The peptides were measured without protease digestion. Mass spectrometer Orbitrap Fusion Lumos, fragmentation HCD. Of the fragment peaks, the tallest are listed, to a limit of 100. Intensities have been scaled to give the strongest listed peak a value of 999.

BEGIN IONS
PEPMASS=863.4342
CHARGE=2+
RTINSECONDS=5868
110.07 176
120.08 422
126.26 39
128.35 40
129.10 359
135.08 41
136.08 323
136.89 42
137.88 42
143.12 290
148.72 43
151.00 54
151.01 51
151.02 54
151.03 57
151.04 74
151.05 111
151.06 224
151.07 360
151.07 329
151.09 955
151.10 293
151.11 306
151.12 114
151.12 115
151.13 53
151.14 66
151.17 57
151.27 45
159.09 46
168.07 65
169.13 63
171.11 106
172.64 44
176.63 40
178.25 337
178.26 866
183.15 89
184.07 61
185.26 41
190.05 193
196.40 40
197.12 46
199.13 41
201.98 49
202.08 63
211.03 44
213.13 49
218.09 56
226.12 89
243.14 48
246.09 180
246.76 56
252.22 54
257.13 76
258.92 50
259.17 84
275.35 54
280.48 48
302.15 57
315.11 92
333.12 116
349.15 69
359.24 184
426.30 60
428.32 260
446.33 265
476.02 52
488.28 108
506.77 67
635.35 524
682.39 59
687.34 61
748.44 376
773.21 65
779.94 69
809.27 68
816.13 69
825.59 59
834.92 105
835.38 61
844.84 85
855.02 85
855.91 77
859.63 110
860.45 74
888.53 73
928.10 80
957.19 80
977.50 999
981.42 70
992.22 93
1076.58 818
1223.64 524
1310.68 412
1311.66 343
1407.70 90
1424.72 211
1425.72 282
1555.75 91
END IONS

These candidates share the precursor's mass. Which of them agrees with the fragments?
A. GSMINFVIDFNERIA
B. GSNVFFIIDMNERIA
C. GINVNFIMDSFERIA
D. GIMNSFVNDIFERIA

D fits best. The counts of b and y ions that match are 6 for A, 3 for B, 6 for C and 13 for D.

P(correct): 99%
Peak identities:
* 977.50 = y8
* 1076.58 = y9
* 635.35 = y5
* 1223.64 = y10
* 120.08 = imm(F)
* 1310.68 = y11
* 748.44 = y6
* 143.12 = a2
* 1425.72 = y12 iso1
* 1424.72 = y12
* 359.24 = y3
* 333.12 = int(MNS)
* 488.28 = y4
* 171.11 = b2
* 834.92 = y14++
* 315.11 = int(MNS-H2O)
* 1555.75 = y13
* 1407.70 = y12-NH3
* 349.15 = int(NSF)
* 302.15 = b3